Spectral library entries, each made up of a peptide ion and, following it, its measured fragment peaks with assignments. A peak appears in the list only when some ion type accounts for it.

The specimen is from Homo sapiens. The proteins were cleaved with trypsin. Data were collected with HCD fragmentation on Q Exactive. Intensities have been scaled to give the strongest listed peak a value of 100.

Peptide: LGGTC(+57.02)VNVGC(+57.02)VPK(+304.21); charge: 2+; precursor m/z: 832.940
159.076 1 internal-GT
171.113 2 b2
186.124 3 internal-VN-CO
198.087 2 internal-GGT-H2O
214.118 6 internal-VN
216.098 2 internal-GGT
218.059 3 internal-GC(+57.02)
228.134 4 b3
232.111 7 internal-C(+57.02)V-CO
260.106 5 internal-C(+57.02)V
262.085 3 internal-TC(+57.02)
271.139 1 internal-NVG
301.096 3 internal-GTC(+57.02)-H2O
301.186 1 a4
305.214 5 cleaved tag
311.171 5 b4-H2O
313.187 1 internal-VNV
317.128 3 internal-VGC(+57.02)
319.107 2 internal-GTC(+57.02)
329.182 3 b4
370.209 1 internal-VNVG
374.149 6 internal-C(+57.02)VN
376.128 2 internal-GGTC(+57.02)
431.171 2 internal-NVGC(+57.02)
451.320 12 y1
461.218 2 a5
471.202 3 b5-H2O
473.218 2 internal-C(+57.02)VNV
475.197 3 internal-TC(+57.02)VN
489.212 2 b5
548.372 100 y2
560.286 3 a6
570.270 2 b6-H2O
588.280 2 b6
647.441 7 y3
684.315 1 b7-H2O
685.296 2 b7-NH3
702.324 2 b7
801.389 1 b8
807.471 3 y4
864.493 15 y5
963.563 3 y6
1077.604 3 y7
Confidence: confident

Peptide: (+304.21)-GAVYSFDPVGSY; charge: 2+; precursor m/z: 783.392
117.066 3 internal-GS-CO
120.081 45 Imm-F
136.076 56 Imm-Y
145.061 7 internal-GS
157.097 2 internal-VG
169.133 79 internal-PV-CO
182.081 35 y1
185.092 8 internal-DP-CO
197.128 31 internal-PV
207.113 11 internal-SF-CO
213.087 10 internal-DP
226.118 6 internal-VGS-H2O
235.107 9 internal-SF
244.128 3 internal-VGS
251.102 11 y2-H2O
254.150 25 internal-PVG
263.102 7 internal-FD
269.113 11 y2
305.214 19 cleaved tag
308.124 14 y3-H2O
312.155 5 internal-DPV
326.134 4 y3
334.241 5 a1
341.181 9 internal-PVGS
350.134 13 internal-SFD
362.236 55 b1
369.177 4 internal-DPVG
405.278 13 a2
407.192 2 y4-H2O
433.273 59 b2
504.246 2 y5-H2O
504.346 17 a3
513.198 5 internal-YSFD
522.255 11 y5
532.341 100 b3
667.409 10 a4
695.404 54 b4
764.426 23 b5-H2O
901.509 6 a6
911.493 6 b6-H2O
929.505 7 b6
1026.518 3 b7-H2O
1044.531 62 b7
Confidence: confident

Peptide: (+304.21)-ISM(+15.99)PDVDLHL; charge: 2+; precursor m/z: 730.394
110.072 100 Imm-H
185.093 2 internal-PD-CO
187.107 1 internal-DV-CO
213.087 13 internal-PD
215.103 2 internal-DV
251.151 20 y2-H2O
269.161 48 y2
305.215 8 cleaved tag
312.155 3 internal-PDV
366.178 3 internal-DLH
382.245 7 y3
390.304 10 a1
418.299 25 b1
427.183 17 internal-PDVD
477.335 2 a2
487.321 4 b2-H2O
497.272 3 y4
505.331 15 b2
540.268 1 internal-PDVDL
588.368 15 b3-CH4SO
596.345 2 y5
634.359 2 b3-H2O
652.367 19 b3
677.327 2 internal-PDVDLH
698.393 2 p-CH4SO++
800.448 15 b5-CH4SO
808.418 3 y7
864.445 6 b5
899.515 3 b6-CH4SO
978.487 1 y9-CH4SO
1014.543 28 b7-CH4SO
1078.543 10 b7
1127.629 7 b8-CH4SO
1191.623 2 b8
Confidence: confident

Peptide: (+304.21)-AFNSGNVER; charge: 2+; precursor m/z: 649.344
102.055 3 Imm-E
112.087 16 Imm-R-NH3
120.081 12 Imm-F
157.108 4 y1-H2O
158.092 18 y1-NH3
175.119 100 y1
259.103 9 internal-NSG
287.135 13 y2-NH3
304.161 10 y2
305.214 13 cleaved tag
348.256 15 a1
349.150 3 internal-FNS
358.172 4 internal-SGNV
373.146 6 internal-NSGN
376.251 37 b1
386.203 5 y3-NH3
403.230 8 y3
495.324 5 a2
500.246 17 y4-NH3
517.271 5 y4
523.320 18 b2
574.295 13 y5
637.362 22 b3
644.302 3 y6-NH3
661.325 15 y6
724.394 4 b4
758.342 11 y7-NH3
775.368 11 y7
781.417 13 b5
867.459 7 a6
895.459 27 b6
905.408 5 y8-NH3
922.438 18 y8
Confidence: confident

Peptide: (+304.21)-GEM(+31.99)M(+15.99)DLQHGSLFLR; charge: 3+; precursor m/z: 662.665
101.071 17 Imm-Q
110.072 99 Imm-H
112.087 6 Imm-R-NH3
120.081 26 Imm-F
158.093 10 y1-NH3
167.093 4 internal-HG-CO
175.119 52 y1
195.088 13 internal-HG
201.123 7 internal-SL
229.119 3 internal-DL
233.165 9 internal-LF-CO
240.134 9 internal-GSL-H2O
258.145 8 internal-GSL
261.160 5 internal-LF
263.070 5 internal-M(+15.99)D
271.176 11 y2-NH3
282.121 6 internal-HGS
288.203 9 y2
305.215 10 cleaved tag
362.236 17 b1
395.202 4 internal-HGSL
405.213 4 internal-GSLF
415.238 27 y7++
418.246 8 y3-NH3
426.101 4 internal-M(+31.99)M(+15.99)D
435.272 12 y3
463.285 7 a2
470.262 5 y8-H2O++
470.754 4 y8-NH3++
491.279 39 b2
548.359 8 y4
635.388 22 y5
636.299 7 b3-H2O
654.309 46 b3
674.400 5 y6-H2O
675.382 3 y6-NH3
692.410 100 y6
737.346 5 b4-CH4SO
812.443 6 y7-NH3
829.469 75 y7
852.374 56 b5-CH4SO
916.372 24 b5
939.521 3 y8-H2O
940.503 16 y8-NH3
957.527 23 y8
965.457 9 b6-CH4SO
1029.457 5 b6
1070.613 10 y9
1093.516 8 b7-CH4SO
1185.638 5 y10
1268.681 3 y11-CH4SO
Confidence: fairly confident

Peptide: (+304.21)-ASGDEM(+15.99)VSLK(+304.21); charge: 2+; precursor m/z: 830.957
102.055 5 Imm-E
305.214 82 cleaved tag
348.256 28 a1
376.251 60 b1
435.289 6 a2
451.320 100 y1
463.283 20 b2
520.303 9 b3
564.403 43 y2
607.338 7 a4
635.331 66 b4
651.435 66 y3
736.379 20 a5
750.504 17 y4
764.372 38 b5
798.957 89 p-CH4SO++
821.952 5 p-H2O++
833.540 13 y5-CH4SO
847.410 40 b6-CH4SO
911.406 16 b6
946.478 29 b7-CH4SO
962.583 22 y6-CH4SO
982.482 5 a7
1010.475 9 b7
1026.582 5 y6
1033.508 22 b8-CH4SO
1097.510 6 b8
1134.630 7 y8-CH4SO
1146.593 11 b9-CH4SO
1210.595 5 b9
1221.667 15 y9-CH4SO
Confidence: confident